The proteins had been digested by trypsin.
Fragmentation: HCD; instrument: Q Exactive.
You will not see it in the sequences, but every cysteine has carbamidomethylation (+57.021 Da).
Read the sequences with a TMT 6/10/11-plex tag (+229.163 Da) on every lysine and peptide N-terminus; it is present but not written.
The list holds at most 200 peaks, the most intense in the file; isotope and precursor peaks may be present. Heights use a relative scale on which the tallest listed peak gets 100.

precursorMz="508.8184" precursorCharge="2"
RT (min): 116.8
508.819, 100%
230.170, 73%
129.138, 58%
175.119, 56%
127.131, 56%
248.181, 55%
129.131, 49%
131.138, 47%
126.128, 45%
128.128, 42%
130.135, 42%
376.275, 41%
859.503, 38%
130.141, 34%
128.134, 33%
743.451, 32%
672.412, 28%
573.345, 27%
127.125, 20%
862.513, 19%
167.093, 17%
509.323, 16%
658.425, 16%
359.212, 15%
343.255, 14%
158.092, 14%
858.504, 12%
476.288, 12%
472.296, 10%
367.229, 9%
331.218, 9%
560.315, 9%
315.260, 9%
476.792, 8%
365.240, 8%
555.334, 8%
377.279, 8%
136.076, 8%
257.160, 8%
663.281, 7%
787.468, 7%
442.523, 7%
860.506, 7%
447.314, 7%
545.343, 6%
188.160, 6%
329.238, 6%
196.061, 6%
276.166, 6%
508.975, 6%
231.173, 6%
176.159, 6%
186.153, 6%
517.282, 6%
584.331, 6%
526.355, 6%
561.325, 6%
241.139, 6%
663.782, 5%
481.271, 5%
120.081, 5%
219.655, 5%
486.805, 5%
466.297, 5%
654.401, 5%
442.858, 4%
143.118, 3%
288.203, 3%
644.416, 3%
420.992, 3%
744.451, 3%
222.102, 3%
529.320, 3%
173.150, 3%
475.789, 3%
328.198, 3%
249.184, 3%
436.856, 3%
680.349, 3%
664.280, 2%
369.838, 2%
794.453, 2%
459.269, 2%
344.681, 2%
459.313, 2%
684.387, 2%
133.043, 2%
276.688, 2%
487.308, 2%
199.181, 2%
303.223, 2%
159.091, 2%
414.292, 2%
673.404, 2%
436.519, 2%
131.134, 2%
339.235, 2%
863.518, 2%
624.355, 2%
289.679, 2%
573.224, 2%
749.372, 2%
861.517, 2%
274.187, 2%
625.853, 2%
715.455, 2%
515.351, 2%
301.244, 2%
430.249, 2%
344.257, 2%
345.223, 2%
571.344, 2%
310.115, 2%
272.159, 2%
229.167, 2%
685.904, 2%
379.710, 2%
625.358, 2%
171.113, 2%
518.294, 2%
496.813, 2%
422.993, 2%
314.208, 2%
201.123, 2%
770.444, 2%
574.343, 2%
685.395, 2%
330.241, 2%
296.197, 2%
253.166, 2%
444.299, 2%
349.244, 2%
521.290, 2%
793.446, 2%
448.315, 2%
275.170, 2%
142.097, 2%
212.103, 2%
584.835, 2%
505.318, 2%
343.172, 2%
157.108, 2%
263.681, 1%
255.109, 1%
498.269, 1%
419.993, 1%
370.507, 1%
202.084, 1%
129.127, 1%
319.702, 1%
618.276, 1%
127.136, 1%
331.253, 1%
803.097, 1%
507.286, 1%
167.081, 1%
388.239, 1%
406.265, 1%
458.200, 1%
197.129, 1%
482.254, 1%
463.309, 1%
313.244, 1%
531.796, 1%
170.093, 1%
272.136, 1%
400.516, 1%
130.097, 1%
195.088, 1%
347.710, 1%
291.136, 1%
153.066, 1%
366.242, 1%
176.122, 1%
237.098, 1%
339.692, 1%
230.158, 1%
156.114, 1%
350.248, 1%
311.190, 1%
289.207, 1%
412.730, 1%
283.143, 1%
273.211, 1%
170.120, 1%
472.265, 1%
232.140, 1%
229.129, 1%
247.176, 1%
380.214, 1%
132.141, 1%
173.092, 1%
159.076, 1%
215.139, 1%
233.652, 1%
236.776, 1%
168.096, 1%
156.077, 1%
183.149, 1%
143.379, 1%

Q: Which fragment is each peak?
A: 175.12: y1+ +R, 274.19: y2+ +V, 345.22: y3+ +A, 545.34: y5+ +TV, 658.43: y6+ +L, 359.21: b1+ +E, 472.30: b2+ +L, 573.35: b3+ +T, 672.41: b4+ +V, 743.45: b5+ +A, 157.11: y1-H2O+, 158.09: y1-NH3+, 257.16: y2-NH3+, 328.20: y3-NH3+, 555.33: b3-H2O+, 654.40: b4-H2O+, 331.22: a1+, 644.42: a4+, 715.46: a5+, 508.82: prec++, 272.16: int TVA, 296.20: int LTV-H2O, 314.21: int LTV, 230.17: tag ion, 126.13: reporter, 127.13: reporter, 127.13: reporter, 127.14: reporter, 128.13: reporter, 128.13: reporter, 129.13: reporter, 129.13: reporter, 129.14: reporter, 130.14: reporter, 130.14: reporter, 131.13: reporter, 131.14: reporter, 132.14: reporter isotope, 176.12: y1+ isotope, 231.17: tag ion isotope, 509.32: prec++ isotope, 574.34: b3+ isotope, 744.45: b5+ isotope

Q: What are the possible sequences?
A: ELTVAVR
Posterior probability: 0.98
Also possible: nothing close

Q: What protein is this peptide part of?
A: RUN domain-containing protein 1 (RUNDC1, Q96C34), residues 429 to 435.

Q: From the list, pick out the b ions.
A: b1, b2, b3, b4 and b5.

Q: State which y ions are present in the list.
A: y1, y2, y3, y5 and y6.

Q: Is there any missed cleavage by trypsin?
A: Zero.